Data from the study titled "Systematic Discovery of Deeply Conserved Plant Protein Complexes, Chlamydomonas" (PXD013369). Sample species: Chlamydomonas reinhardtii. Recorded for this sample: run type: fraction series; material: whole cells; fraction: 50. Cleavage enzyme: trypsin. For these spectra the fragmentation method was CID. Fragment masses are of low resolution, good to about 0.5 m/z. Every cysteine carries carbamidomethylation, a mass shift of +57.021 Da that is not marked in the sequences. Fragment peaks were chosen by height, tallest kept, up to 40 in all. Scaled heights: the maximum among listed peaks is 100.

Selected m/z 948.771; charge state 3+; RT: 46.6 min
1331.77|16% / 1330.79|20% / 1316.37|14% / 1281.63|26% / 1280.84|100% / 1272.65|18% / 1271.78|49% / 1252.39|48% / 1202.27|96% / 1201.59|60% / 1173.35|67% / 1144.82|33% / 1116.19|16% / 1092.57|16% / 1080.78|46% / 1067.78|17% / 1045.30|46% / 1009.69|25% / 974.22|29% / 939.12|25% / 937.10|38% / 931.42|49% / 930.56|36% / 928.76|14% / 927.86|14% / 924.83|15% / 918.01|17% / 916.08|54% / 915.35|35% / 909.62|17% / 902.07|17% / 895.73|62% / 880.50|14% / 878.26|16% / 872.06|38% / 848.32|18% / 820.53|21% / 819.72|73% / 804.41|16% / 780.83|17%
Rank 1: AAAAGTGGGAAAAAAEDWPDRLSCGVDEAR
Probability: 90%
Modified residues: only the fixed ones
Calculated monoisotopic mass: 2843.2893 Da
Intensity explained: 38%
Bonds covered: 12 of 29
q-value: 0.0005
Organism: Chlamydomonas reinhardtii
Observed mass: 2843.291 Da
Stretches of unproven order: A14-D17, W18-R30
Fragment assignments: y13++ = 780.83; y17++ = 974.22; y18++ +A = 1009.69; y19++ +A = 1045.30; y20++ +A = 1080.78; y21++ +A = 1116.19; y22++ +G = 1144.82; y23++ +G = 1173.35; y24++ +G = 1201.59; y25++ +T = 1252.39; y26++ +G = 1280.84; y27++ +A = 1316.37; b13-H2O = 880.50